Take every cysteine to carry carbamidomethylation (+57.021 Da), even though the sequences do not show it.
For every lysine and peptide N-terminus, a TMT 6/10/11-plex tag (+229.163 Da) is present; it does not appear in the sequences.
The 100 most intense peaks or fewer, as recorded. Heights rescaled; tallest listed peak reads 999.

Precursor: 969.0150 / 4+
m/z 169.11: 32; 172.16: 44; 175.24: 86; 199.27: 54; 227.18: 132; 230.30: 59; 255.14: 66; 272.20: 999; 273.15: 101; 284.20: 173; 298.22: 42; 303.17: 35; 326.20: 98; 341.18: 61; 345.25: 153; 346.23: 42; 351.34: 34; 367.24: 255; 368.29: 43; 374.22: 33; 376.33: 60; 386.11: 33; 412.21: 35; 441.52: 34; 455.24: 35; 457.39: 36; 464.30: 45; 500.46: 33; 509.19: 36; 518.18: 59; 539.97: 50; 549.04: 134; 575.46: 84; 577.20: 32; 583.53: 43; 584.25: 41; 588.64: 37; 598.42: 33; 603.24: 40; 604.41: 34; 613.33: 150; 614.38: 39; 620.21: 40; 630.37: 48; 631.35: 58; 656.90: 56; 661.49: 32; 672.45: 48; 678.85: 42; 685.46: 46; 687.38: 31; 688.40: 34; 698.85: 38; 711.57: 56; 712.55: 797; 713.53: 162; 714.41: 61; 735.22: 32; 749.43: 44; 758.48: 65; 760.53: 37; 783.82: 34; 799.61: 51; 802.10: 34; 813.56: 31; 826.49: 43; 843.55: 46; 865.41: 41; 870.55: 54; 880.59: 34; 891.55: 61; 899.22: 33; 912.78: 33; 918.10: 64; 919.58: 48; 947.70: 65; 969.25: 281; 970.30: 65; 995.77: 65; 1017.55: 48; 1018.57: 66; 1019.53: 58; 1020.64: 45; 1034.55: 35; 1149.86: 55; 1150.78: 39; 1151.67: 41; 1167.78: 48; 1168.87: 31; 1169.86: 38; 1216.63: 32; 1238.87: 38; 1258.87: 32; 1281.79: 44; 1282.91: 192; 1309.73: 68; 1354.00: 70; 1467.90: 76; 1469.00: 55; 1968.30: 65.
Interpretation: PQSAVPADTAAAPEVGPVLRPLYMDVQATTPLDPR 0.99
PTMs: only the fixed ones; Molecular formula: C169[13C]4H279N44[15N]O53S; Calculated mass: 3872.0345 Da; Intensity explained: 41%; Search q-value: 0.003; Protein: Cysteine desulfurase (NFS1, Q9Y697); Residues: 38-72; Organism: Homo sapiens; Measured neutral mass: 3872.031 Da; Cleavage: one end was not made by the enzyme; Order taken from the database: P1-Q2, S3-A4, P6-A7, P13-E14, V15-Q27, T29-P31, L32-D33
Assignments:
175.24 y(1)
272.20 y(2)
500.46 y(4)
799.61 y(7)
870.55 y(8)
1169.86 y(21)(2+)
1282.91 y(23)(2+)
1354.00 y(25)(2+)
455.24 b(2)
613.33 b(4)
712.55 b(5)
880.59 b(7)
995.77 b(8)
549.04 b(9)(2+)
1167.78 b(10)
1238.87 b(11)
1309.73 b(12)
614.38 b(4) 13C
713.53 b(5) 13C
1168.87 b(10) 13C

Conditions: Sample from Homo sapiens. Digestion protease: trypsin. The instrument was Orbitrap Fusion, and the fragmentation method was HCD. Fragment tolerance: 0.5 m/z.